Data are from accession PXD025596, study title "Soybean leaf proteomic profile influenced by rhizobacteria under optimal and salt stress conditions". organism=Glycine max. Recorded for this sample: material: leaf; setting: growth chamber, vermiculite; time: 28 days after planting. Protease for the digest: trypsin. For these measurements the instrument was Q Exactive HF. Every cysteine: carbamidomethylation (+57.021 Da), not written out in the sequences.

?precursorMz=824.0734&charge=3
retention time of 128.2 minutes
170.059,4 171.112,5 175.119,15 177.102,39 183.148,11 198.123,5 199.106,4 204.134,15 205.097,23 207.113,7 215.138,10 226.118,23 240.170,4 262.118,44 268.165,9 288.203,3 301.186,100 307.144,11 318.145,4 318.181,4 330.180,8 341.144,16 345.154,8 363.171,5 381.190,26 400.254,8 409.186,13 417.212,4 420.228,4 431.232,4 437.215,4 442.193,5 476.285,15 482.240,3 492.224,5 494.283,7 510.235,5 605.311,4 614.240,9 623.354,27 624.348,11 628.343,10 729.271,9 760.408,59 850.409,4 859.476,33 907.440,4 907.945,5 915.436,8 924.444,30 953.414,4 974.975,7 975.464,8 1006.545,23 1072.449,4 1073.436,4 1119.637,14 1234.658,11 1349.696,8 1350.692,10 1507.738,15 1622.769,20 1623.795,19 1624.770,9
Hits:
  GFGFITPQDGTDDLFVHFTSIR (confident)
Theoretical neutral mass: 2469.1965 Da
Precursor error: +0.8 ppm
Cleavages seen: 16 of 21
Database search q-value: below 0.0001
Ions assigned: 171.112 -> internal TP-CO, 175.119 -> y1, 177.102 -> a2, 198.123 -> internal PQ-CO, 199.106 -> internal TP, 205.097 -> b2, 215.138 -> internal IT, 226.118 -> internal PQ, 262.118 -> b3, 288.203 -> y2, 318.181 -> internal GFI, 341.144 -> internal PQD, 381.190 -> a4, 409.186 -> b4, 442.193 -> internal TPQD, 476.285 -> y4, 605.311 -> b6-H2O, 614.240 -> internal PQDGTD, 623.354 -> y5, 760.408 -> y6, 859.476 -> y7, 915.436 -> b17-H2O++, 974.975 -> y17++, 1006.545 -> y8, 1119.637 -> y9, 1234.658 -> y10, 1349.696 -> y11, 1350.692 -> y11 13C, 1507.738 -> y13, 1622.769 -> y14